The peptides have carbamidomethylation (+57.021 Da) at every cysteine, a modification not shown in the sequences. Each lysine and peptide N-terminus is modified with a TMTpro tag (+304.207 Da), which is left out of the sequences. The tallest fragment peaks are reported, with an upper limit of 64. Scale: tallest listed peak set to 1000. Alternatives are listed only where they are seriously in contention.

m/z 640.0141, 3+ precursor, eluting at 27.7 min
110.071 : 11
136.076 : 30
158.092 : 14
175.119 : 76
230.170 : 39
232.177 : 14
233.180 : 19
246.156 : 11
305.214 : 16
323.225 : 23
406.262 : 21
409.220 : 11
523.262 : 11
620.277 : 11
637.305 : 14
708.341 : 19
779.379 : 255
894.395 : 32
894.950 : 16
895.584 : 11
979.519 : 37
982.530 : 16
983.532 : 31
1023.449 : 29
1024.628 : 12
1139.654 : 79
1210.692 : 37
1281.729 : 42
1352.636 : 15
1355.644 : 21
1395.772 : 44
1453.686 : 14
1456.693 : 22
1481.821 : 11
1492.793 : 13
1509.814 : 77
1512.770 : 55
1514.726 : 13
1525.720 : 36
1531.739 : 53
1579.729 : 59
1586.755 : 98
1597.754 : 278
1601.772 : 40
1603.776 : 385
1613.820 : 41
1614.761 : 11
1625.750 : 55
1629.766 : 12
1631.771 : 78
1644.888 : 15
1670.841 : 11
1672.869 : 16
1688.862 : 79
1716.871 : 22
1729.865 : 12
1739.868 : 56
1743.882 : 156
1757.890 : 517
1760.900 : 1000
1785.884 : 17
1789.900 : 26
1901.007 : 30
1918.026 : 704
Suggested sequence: TGKEDAANNYAR - 0.99
Mods: only the fixed ones; Monoisotopic mass: 1917.0201 Da; Mass error: +0.2 ppm; Share of listed intensity explained: 32%; Bonds covered: 10 of 11; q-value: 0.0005; Neutral mass: 1917.020 Da
Fragment annotation: 136.076 is Y immonium, 158.092 is y1-NH3, 175.119 is y1, 246.156 is y2, 305.214 is whole tag, 406.262 is b1, 409.220 is y3, 523.262 is y4, 620.277 is y5-NH3, 637.305 is y5, 708.341 is y6, 779.379 is y7, 895.584 is b3, 1023.449 is y9, 1024.628 is b4, 1139.654 is b5, 1210.692 is b6, 1281.729 is b7, 1395.772 is b8, 1481.821 is a9, 1492.793 is b9-NH3, 1509.814 is b9, 1512.770 is y11, 1644.888 is a10, 1672.869 is b10, 1918.026 is precursor

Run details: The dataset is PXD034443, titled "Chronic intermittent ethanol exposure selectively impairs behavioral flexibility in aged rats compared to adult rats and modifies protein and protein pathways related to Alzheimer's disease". The sample analysed here came from Rattus norvegicus. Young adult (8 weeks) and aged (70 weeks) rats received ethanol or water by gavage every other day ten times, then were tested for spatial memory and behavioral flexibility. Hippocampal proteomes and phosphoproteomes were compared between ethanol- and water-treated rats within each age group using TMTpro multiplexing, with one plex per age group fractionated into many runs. The peptides result from digestion with trypsin. Data acquired on Q Exactive HF.